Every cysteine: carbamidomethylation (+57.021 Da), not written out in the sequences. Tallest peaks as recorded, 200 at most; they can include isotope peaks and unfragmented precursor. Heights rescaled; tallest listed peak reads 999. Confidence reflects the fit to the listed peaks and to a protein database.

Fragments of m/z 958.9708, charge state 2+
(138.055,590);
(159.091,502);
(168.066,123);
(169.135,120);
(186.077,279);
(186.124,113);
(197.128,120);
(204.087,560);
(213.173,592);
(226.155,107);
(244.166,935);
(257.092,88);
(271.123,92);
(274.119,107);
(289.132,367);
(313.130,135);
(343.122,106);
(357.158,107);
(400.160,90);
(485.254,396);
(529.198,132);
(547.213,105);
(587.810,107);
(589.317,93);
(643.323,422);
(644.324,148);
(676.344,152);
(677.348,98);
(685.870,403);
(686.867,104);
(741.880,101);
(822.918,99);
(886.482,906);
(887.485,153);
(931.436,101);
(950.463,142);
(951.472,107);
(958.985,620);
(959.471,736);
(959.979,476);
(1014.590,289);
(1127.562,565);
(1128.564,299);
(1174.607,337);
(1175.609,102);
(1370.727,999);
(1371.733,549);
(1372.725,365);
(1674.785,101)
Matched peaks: 244.166 (y2); 589.317 (y5); 676.344 (y6); 886.482 (y8); 1014.590 (y9); 1174.607 (y10); 587.810 (y10++); 1370.727 (y12); 685.870 (y12++); 274.119 (b2); 547.213 (b5); 226.155 (y2-H2O); 741.880 (y13-NH3++); 313.130 (b3-H2O); 400.160 (b4-H2O); 529.198 (b5-H2O); 950.463 (parent-NH3++); 169.135 (int PV-CO); 186.124 (int GK); 197.128 (int PV); 289.132 (int CK); 357.158 (int PVC); 485.254 (int PVCK); 643.323 (int PISCGK); 159.091 (imm W); 644.324 (int PISCGK M+1); 677.348 (y6 M+1); 887.485 (y8 M+1); 1175.609 (y10 M+1); 1371.733 (y12 M+1); 1372.725 (y12 M+2)
Sequence: WSGSEPVCKPISCGKPK [99%]
PTMs: only the fixed ones
Calculated mass: 1915.9284 Da
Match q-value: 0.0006
Precursor neutral mass: 1915.927 Da

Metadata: The sample material stems from Dreissena polymorpha. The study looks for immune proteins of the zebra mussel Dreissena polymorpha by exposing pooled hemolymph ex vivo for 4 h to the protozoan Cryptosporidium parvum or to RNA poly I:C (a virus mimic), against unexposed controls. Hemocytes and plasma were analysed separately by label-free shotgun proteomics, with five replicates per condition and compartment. Peptides were generated by digestion with trypsin. Spectrometer: Q Exactive HF.